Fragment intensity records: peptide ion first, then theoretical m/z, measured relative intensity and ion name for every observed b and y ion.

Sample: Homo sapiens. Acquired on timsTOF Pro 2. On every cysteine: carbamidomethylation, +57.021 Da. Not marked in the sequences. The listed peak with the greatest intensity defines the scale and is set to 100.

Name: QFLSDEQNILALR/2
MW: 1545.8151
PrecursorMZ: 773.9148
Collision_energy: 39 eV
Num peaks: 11
276.134 29 b2
359.240 68 y3
389.218 67 b3
472.324 62 y4
476.250 37 b4
699.451 100 y6
827.510 30 y7
956.552 49 y8
1071.579 29 y9
1158.611 56 y10
1271.695 39 y11

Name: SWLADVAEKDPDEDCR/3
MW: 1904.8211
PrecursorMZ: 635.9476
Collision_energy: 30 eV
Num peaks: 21
274.119 35 b2
335.150 27 y2
396.153 29 y6 2+
450.177 25 y3
458.240 28 b4
573.267 26 b5
579.219 19 y4
582.235 34 y9 2+
617.754 23 y10 2+
667.288 41 y11 2+
694.246 23 y5
724.802 86 y12 2+
760.320 61 y13 2+
791.299 48 y6
816.862 100 y14 2+
872.415 8 b8
906.326 17 y7
1034.421 20 y8
1115.537 24 b10
1163.463 10 y9
1327.616 2 b12

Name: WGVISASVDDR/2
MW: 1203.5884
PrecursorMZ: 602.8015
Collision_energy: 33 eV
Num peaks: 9
343.176 97 b3
504.241 52 y4
591.273 60 y5
662.310 14 y6
749.342 65 y7
800.430 56 b8
862.427 100 y8
961.495 38 y9
1018.516 30 y10

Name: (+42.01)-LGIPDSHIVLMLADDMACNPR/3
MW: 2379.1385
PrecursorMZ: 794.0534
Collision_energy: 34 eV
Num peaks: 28
272.172 32 y2
386.215 51 y3
438.235 39 b8 2+
487.769 61 b9 2+
544.311 38 b10 2+
546.245 85 y4
609.831 55 b11 2+
617.282 89 y5
625.319 68 b6
666.373 41 b12 2+
701.892 50 b13 2+
703.815 34 y12 2+
748.323 24 y6
759.405 47 b14 2+
816.919 45 b15 2+
863.350 51 y7
917.958 37 b17 2+
921.937 69 y16 2+
978.377 100 y8
997.973 44 b18 2+
1027.976 23 y18 2+
1049.414 70 y9
1054.994 53 b19 2+
1162.498 61 y10
1218.655 30 b11
1293.538 3 y11
1406.623 20 y12
1505.691 19 y13